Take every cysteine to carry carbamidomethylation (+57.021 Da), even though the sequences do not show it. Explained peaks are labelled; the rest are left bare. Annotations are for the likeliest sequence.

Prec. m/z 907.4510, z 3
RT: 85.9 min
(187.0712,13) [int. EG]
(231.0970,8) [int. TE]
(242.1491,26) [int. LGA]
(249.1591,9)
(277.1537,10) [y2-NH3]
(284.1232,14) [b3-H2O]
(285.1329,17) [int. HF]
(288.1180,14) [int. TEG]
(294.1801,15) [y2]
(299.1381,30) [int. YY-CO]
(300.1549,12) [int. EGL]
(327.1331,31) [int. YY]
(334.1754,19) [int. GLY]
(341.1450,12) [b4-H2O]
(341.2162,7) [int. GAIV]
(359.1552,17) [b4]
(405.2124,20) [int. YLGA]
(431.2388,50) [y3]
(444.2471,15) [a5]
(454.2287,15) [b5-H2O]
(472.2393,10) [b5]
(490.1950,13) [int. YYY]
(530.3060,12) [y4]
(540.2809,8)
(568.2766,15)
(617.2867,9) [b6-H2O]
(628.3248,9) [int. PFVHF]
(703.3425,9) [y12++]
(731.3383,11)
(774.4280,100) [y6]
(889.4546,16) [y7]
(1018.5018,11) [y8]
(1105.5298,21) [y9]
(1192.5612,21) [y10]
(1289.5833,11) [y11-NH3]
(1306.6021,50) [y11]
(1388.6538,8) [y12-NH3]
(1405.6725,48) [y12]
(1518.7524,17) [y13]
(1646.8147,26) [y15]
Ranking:
* ATEGLYYYLGAIVNSSEDPFVHFK 99%
Modified residues: none
Elemental formula: C128H182N28O38
Theoretical neutral mass: 2719.3170 Da
Matched intensity: 95%
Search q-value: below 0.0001
Source protein: Clathrin heavy chain (CHC, B7G4Y3)
Location: 694-717

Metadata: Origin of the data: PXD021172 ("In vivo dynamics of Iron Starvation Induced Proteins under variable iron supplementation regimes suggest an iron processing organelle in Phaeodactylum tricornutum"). The sample was taken from Phaeodactylum tricornutum. The protein sample was treated with trypsin for digestion. Instrument: Q Exactive Plus.